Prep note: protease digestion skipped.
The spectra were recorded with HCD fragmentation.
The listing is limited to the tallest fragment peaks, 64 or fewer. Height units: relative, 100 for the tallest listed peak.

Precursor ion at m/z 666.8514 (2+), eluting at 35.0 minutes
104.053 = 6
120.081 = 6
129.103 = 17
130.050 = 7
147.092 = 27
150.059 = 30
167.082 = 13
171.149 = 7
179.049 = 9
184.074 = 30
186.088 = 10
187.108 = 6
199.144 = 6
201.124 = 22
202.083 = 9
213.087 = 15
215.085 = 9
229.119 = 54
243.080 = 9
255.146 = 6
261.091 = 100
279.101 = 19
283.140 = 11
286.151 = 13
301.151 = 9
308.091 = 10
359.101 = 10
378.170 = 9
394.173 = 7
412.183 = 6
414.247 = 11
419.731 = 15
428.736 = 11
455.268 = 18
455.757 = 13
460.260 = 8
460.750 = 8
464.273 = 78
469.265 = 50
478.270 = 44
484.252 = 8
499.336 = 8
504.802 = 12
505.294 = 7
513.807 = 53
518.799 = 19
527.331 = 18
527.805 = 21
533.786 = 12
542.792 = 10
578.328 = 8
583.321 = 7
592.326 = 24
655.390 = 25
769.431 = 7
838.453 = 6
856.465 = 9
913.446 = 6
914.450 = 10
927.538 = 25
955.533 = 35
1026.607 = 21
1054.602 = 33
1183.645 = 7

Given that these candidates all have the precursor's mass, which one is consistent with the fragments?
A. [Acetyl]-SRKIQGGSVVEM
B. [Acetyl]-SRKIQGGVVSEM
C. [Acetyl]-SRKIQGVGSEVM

Candidate A. How many b and y ions does each candidate match? 17 for A, 12 for B and 12 for C.

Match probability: 99%
Marked peaks: 104.053 is immonium M | 130.050 is b1 | 150.059 is y1 | 171.149 is internal VV-CO | 184.074 is internal GGS-H2O | 186.088 is internal QG | 187.108 is internal SV | 199.144 is internal VV | 201.124 is internal VE-CO | 202.083 is internal GGS | 229.119 is internal VE | 261.091 is y2-H2O | 279.101 is y2 | 286.151 is b2 | 301.151 is internal GGSV | 378.170 is y3 | 414.247 is b3 | 419.731 is b8-H2O²⁺ | 428.736 is b8²⁺ | 469.265 is b9-H2O²⁺ | 478.270 is b9²⁺ | 499.336 is a4 | 518.799 is b10-H2O²⁺ | 527.331 is b4 | 527.805 is b10²⁺ | 583.321 is b11-H2O²⁺ | 592.326 is b11²⁺ | 655.390 is b5 | 769.431 is b7 | 838.453 is b8-H2O | 856.465 is b8 | 927.538 is a9 | 955.533 is b9 | 1026.607 is a10 | 1054.602 is b10 | 1183.645 is b11